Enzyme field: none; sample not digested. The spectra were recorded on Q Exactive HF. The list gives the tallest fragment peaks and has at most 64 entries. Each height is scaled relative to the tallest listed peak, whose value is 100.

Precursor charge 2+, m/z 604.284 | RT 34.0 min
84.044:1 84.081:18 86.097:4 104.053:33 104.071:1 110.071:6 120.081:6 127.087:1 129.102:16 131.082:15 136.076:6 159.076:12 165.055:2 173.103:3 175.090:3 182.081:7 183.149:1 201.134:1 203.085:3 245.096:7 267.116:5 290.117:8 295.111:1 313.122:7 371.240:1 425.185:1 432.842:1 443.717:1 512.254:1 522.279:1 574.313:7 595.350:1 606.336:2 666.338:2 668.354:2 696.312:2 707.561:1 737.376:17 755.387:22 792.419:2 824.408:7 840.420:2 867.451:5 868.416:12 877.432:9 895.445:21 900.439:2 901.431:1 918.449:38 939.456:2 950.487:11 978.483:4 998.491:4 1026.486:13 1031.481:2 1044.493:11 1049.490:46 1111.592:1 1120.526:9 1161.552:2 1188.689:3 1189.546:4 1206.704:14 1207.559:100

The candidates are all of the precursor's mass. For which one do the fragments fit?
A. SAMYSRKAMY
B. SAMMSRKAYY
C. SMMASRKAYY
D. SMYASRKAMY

Which one? A, SAMYSRKAMY. Matched b and y ions per candidate: 14 for A, 7 for B, 3 for C and 10 for D.

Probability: 99%
Interpreted peaks:
- imm. K-17, 84.081
- imm. M, 104.053
- a2, 131.082
- imm. Y, 136.076
- b2, 159.076
- AM-28 internal, 175.090
- y1, 182.081
- AM internal, 203.085
- b3, 290.117
- y2-18, 295.111
- y2, 313.122
- y4, 512.254
- y5, 668.354
- b6, 696.312
- y6-18, 737.376
- y6, 755.387
- b7, 824.408
- a8, 867.451
- b8-18, 877.432
- b8, 895.445
- y7-18, 900.439
- y7-17, 901.431
- y7, 918.449
- a9, 998.491
- b9, 1026.486
- y8-18, 1031.481
- y8, 1049.490
- y9, 1120.526
- p, 1207.559